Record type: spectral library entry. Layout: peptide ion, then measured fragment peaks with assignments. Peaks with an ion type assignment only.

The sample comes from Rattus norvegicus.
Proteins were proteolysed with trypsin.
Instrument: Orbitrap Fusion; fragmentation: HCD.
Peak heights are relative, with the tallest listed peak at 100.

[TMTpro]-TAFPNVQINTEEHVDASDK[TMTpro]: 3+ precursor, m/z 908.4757
<peaks>
120.081;4% (immonium F)
209.140;10% (internal-HV-28)
212.103;21% (internal-PN)
216.098;4% (internal-NT)
228.134;7% (internal-VQ)
237.135;8% (internal-HV)
249.098;6% (internal-EH-18)
267.109;10% (internal-EH)
305.215;20% (whole tag)
311.171;13% (internal-PNV)
352.162;5% (internal-HVD)
378.266;5% (a1)
406.262;22% (b1)
439.230;18% (internal-PNVQ)
449.304;5% (a2)
451.320;55% (y1)
477.299;31% (b2)
538.288;11% (y7(2+))
566.346;8% (y2)
596.373;14% (a3)
624.367;100% (b3)
653.378;21% (y3)
724.415;25% (y4)
821.433;4% (y5-18)
835.462;29% (b5)
839.442;52% (y5)
893.456;6% (b13(2+))
906.534;6% (a6)
934.531;24% (b6)
938.510;24% (y6)
1000.503;8% (b15(2+))
1050.528;5% (y16(2+))
1062.589;17% (b7)
1075.568;11% (y7)
1175.673;8% (b8)
1333.653;4% (y9)
1548.742;6% (y11)
1648.848;5% (b12)
</peaks>
Confidence: 0.99

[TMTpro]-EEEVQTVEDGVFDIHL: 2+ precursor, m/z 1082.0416
<peaks>
120.081;5% (immonium F)
173.128;3% (internal-TV-28)
201.123;4% (internal-TV)
228.134;2% (internal-VQ)
251.150;42% (y2-18)
259.092;3% (internal-EE)
263.102;5% (internal-FD)
269.160;100% (y2)
272.124;5% (internal-DGV)
302.098;4% (internal-EDG)
305.214;7% (whole tag)
344.145;2% (internal-VED)
362.171;3% (internal-VFD)
366.177;5% (internal-DIH)
382.244;13% (y3)
401.166;3% (internal-VEDG)
406.262;4% (a1)
419.192;4% (internal-DGVF)
434.256;17% (b1)
497.271;6% (y4)
513.245;3% (internal-FDIH)
535.304;3% (a2)
563.299;11% (b2)
644.339;5% (y5)
664.346;6% (a3)
692.341;36% (b3)
763.415;5% (a4)
791.409;32% (b4)
800.429;4% (y7)
891.474;3% (a5)
919.468;24% (b5)
1002.505;9% (b6-18)
1020.515;11% (b6)
1101.573;6% (b7-18)
1119.584;5% (b7)
1120.585;7% (b7 M+1)
1248.626;4% (b8)
1249.629;5% (b8 M+1)
1363.653;5% (b9)
1364.657;6% (b9 M+1)
1420.676;3% (b10)
</peaks>
Confidence: 0.99

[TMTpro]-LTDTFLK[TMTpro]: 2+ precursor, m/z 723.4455
<peaks>
120.081;6% (immonium F)
305.214;62% (whole tag)
318.129;4% (internal-TDT)
390.303;42% (a1)
418.298;74% (b1)
451.320;100% (y1)
519.346;17% (b2)
564.404;40% (y2)
616.362;3% (b3-18)
634.373;71% (b3)
707.427;5% (a4)
711.472;21% (y3)
714.441;4% (precursor-18(2+))
717.410;8% (b4-18)
735.421;33% (b4)
812.520;34% (y4)
854.494;18% (a5)
864.479;14% (b5-18)
882.489;38% (b5)
927.547;11% (y5)
967.579;5% (a6)
995.573;28% (b6)
1010.585;3% (y6-18)
1028.595;22% (y6)
</peaks>
Confidence: 0.99

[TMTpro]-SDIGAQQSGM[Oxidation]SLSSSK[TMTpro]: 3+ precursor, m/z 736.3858
<peaks>
305.214;100% (whole tag)
392.246;40% (b1)
451.319;88% (y1)
507.273;59% (b2)
538.351;26% (y2)
602.345;45% (b3-18)
620.357;59% (b3)
625.383;48% (y3)
677.378;90% (b4)
712.415;78% (y4)
748.415;47% (b5)
876.472;37% (b6)
</peaks>
Confidence: 0.99

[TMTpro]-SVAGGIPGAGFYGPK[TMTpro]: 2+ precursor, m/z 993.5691
<peaks>
155.081;3% (internal-PG)
226.118;5% (internal-PGA)
283.140;7% (internal-PGAG)
305.214;23% (whole tag)
364.251;9% (a1)
392.246;54% (b1)
430.208;7% (internal-PGAGF)
451.320;23% (y1)
463.320;14% (a2)
473.304;8% (b2-18)
491.314;37% (b2)
534.357;5% (a3)
548.372;68% (y2)
562.352;33% (b3)
593.271;5% (internal-PGAGFY)
605.394;73% (y3)
619.373;21% (b4)
648.400;8% (a5)
676.394;100% (b5)
761.484;45% (a6)
768.457;31% (y4)
789.478;81% (b6)
915.526;7% (y5)
943.553;4% (b8)
972.546;10% (y6)
973.550;12% (y6 M+1)
1014.590;6% (b9)
1071.611;4% (b10)
1197.657;37% (y9)
1218.677;3% (b11)
</peaks>
Confidence: 0.99